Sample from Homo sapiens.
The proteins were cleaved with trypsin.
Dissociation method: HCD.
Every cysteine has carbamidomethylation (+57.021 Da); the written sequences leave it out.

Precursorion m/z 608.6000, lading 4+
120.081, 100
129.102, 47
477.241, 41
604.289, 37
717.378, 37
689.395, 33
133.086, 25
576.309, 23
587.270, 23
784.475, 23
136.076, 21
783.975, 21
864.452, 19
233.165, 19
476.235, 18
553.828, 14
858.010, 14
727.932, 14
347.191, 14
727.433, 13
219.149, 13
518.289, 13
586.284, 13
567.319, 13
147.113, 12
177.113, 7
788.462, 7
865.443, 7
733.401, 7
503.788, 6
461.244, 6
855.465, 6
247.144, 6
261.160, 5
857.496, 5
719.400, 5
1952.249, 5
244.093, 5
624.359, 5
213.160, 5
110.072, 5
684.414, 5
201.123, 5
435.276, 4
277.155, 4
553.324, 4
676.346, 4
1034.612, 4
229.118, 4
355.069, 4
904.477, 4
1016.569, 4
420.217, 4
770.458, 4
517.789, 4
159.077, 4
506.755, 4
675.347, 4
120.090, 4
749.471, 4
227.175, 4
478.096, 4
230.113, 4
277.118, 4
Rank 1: FVKKFVKTQLFSLFIQEAEK isolated at M+1 (85%) / other (15%)
Modified residues: none
Elemental formula: C118H184N26O29
Monoisotopic mass: 2429.3723 Da
Order taken from the database: F1-V2, K3-V6, K7-S12, A18-E19
Ions assigned: 120.08 -> F immonium; 129.10 -> y1-H2O; 147.11 -> y1; 201.12 -> int SL; 219.15 -> a2; 230.11 -> int TQ; 233.17 -> int LF-CO; 247.14 -> b2; 261.16 -> int LF; 347.19 -> y3; 476.24 -> y4; 586.28 -> y5-H2O; 587.27 -> y5-NH3; 604.29 -> y5; 717.38 -> y6; 727.43 -> b12++; 727.93 -> b12++ 13C; 749.47 -> b6; 783.98 -> b13++; 784.48 -> b13++ 13C; 864.45 -> y7